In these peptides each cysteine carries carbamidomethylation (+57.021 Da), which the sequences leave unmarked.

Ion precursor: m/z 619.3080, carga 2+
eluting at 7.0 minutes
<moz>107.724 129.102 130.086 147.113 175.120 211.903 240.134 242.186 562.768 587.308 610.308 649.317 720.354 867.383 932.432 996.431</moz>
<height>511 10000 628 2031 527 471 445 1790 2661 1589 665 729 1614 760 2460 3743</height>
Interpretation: LKEM[+15.9949]AANSTEK (firm, 99%)
Elemental formula: C50H88N14O20S | Calculated mass: 1236.6020 Da | Mass error: -0.4 ppm | Share of listed intensity explained: 94% | Cleavages seen: 6 of 10 | Precursor neutral mass: 1236.601 Da
Peak assignments:
ion	m/z
y1-18	129.102
y9	996.431
y10(2+)	562.768
y9-64	932.432
y1	147.113
b2	242.186
y7	720.354
parent-64(2+)	587.308
y8	867.383
y6	649.317
parent-18(2+)	610.308
y1-17	130.086

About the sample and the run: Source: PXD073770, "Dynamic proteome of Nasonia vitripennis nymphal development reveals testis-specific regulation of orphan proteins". Organism of origin: Nasonia vitripennis. The proteins had been digested by trypsin. The spectra were recorded on Q Exactive HF.